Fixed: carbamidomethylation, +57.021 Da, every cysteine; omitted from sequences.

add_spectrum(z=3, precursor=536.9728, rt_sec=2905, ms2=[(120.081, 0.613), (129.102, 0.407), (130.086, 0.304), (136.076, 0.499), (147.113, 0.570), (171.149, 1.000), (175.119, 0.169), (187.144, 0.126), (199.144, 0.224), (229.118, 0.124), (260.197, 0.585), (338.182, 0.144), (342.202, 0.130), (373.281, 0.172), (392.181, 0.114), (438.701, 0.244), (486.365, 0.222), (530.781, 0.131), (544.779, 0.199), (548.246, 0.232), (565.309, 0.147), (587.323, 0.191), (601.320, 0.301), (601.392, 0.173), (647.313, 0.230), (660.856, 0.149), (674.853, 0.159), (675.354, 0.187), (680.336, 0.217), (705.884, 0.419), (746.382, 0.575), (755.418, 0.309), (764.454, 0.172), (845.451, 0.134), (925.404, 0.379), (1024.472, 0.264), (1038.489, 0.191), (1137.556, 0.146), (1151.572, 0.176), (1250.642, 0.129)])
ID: VVERFDVYDLLLK
Estimated confidence: confident, 99%
Precursor mass error: +2.7 ppm
Share of listed intensity explained: 67%
Taxon: Aliivibrio salmonicida
Neutral mass: 1607.897 Da
Identified fragments: 120.081 is F immonium, 129.102 is y1-18, 130.086 is y1-17, 136.076 is Y immonium, 147.113 is y1, 171.149 is a2, 187.144 is y3(2+), 199.144 is b2, 229.118 is VE internal, 260.197 is y2, 342.202 is DLL internal, 373.281 is y3, 392.181 is YDL internal, 486.365 is y4, 548.246 is ERFD internal, 601.392 is y5, 675.354 is b11(2+), 705.884 is y11(2+), 746.382 is b6, 755.418 is y12(2+), 764.454 is y6, 845.451 is b7

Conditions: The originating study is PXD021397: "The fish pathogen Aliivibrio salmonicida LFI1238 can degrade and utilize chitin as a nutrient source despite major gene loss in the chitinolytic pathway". The sample under study is from Aliivibrio salmonicida LFI1238. For digestion, trypsin was used. Acquired on Q Exactive with HCD.